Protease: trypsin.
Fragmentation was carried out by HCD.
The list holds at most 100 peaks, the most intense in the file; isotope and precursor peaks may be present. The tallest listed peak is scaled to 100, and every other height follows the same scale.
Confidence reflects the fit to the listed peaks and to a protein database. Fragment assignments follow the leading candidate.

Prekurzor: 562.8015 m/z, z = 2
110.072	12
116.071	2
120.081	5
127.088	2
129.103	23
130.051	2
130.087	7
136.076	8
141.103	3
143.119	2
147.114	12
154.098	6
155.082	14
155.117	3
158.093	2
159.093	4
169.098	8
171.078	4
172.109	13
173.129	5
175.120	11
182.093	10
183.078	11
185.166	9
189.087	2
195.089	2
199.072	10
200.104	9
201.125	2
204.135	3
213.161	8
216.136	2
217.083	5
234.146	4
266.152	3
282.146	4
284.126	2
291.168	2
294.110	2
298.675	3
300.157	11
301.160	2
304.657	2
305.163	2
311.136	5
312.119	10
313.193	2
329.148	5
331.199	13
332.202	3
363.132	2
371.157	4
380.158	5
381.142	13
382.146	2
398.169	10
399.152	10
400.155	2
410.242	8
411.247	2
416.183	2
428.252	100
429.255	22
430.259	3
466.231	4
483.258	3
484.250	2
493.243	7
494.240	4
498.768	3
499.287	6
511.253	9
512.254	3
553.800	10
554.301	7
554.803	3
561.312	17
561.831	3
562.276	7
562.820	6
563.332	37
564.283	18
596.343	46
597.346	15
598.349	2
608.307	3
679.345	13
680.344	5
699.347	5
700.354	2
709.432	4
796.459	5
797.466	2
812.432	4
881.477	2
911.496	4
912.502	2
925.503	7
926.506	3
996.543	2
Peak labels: 147.11 -> y1 +K, 234.15 -> y2 +S, 331.20 -> y3 +P, 428.25 -> y4 +P, 499.29 -> y5 +A, 596.34 -> y6 +P, 298.68 -> y6++, 709.43 -> y7 +I, 796.46 -> y8 +S, 925.50 -> y9 +E, 996.54 -> y10 +A, 200.10 -> b2 +QA, 329.15 -> b3 +E, 416.18 -> b4 +S, 129.10 -> y1-H2O, 130.09 -> y1-NH3, 216.14 -> y2-H2O, 313.19 -> y3-H2O, 410.24 -> y4-H2O, 182.09 -> b2-H2O, 183.08 -> b2-NH3, 311.14 -> b3-H2O, 312.12 -> b3-NH3, 398.17 -> b4-H2O, 399.15 -> b4-NH3, 511.25 -> b5-H2O, 608.31 -> b6-H2O, 679.35 -> b7-H2O, 172.11 -> a2, 553.80 -> precursor-H2O++, 141.10 -> int. PA-CO, 169.10 -> int. PA, 173.13 -> int. SI-CO, 189.09 -> int. ES-CO, 199.07 -> int. ES-H2O, 201.13 -> int. SI, 217.08 -> int. ES, 266.15 -> int. PAP, 282.15 -> int. PPS, 332.20 -> y3 isotope, 400.16 -> b4-NH3 isotope, 411.25 -> y4-H2O isotope, 429.26 -> y4 isotope, 430.26 -> y4 2nd isotope, 512.25 -> b5-H2O isotope, 554.30 -> precursor-H2O++ isotope, 554.80 -> precursor-H2O++ 2nd isotope, 597.35 -> y6 isotope, 598.35 -> y6 2nd isotope, 680.34 -> b7-H2O isotope, 797.47 -> y8 isotope, 926.51 -> y9 isotope
Hits:
1) QAESIPAPPSK (0.99)
Elemental formula: C49H81N13O17 | Calculated monoisotopic mass: 1123.5873 Da | Share of listed intensity explained: 64% | Backbone bonds with an ion: 10 of 10 | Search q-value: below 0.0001 | Precursor neutral mass: 1123.588 Da